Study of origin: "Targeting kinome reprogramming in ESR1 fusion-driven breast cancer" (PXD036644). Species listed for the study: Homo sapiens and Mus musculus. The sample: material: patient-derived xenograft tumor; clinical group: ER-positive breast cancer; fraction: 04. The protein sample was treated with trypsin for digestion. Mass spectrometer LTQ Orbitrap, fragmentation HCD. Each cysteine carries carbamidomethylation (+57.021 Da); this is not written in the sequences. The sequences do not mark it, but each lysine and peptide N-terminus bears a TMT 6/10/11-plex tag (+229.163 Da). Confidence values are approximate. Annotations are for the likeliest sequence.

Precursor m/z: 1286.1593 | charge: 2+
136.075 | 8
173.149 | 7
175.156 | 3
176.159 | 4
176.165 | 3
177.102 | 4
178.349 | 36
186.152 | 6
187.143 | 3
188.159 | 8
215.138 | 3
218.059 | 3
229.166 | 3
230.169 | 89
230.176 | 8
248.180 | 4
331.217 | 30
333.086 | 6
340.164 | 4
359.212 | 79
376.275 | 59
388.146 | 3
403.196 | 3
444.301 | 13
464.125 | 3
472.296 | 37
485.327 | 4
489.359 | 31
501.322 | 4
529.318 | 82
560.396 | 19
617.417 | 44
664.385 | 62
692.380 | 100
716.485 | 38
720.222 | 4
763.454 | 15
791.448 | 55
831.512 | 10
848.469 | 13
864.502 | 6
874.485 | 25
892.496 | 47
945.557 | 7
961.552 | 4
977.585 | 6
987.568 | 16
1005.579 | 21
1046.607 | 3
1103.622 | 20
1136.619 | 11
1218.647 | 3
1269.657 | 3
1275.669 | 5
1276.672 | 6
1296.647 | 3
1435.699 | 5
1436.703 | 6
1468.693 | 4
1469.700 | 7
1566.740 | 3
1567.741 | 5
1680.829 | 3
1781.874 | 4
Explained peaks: 376.275 is y1 +K; 489.359 is y2 +L; 560.396 is y3 +A; 617.417 is y4 +G; 716.485 is y5 +V; 831.512 is y6 +D; 945.557 is y7 +N; 1046.607 is y8 +T; 1103.622 is y9 +G; 1218.647 is y10 +D; 1275.669 is y11 +G; 1435.699 is y12 +C; 1566.740 is y13 +M; 359.212 is b1 +E; 472.296 is b2 +L; 529.318 is b3 +G; 692.380 is b4 +Y; 791.448 is b5 +V; 892.496 is b6 +T; 1005.579 is b7 +L; 1136.619 is b8 +M; 1296.647 is b9 +C; 1468.693 is b11 +GD; 874.485 is b6-H2O; 987.568 is b7-H2O; 331.217 is a1; 444.301 is a2; 501.322 is a3; 664.385 is a4; 763.454 is a5; 864.502 is a6; 977.585 is a7; 187.143 is int(TL-CO); 215.138 is int(TL); 218.059 is int(CG); 333.086 is int(CGD); 388.146 is int(DGTN); 464.125 is int(MCGD); 136.075 is immonium Y; 230.169 is cleaved tag; 1276.672 is y11 isotope; 1436.703 is y12 isotope; 1469.700 is b11 isotope; 1567.741 is y13 isotope
Shortlist:
1. ELGYVTLMCGDGTNDVGALK [99%]
Mods: only the fixed ones; Explained intensity: 89%; Backbone bonds with an ion: 19 of 19; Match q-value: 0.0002; Precursor neutral mass: 2570.304 Da; Order not fixed by the main ion series: none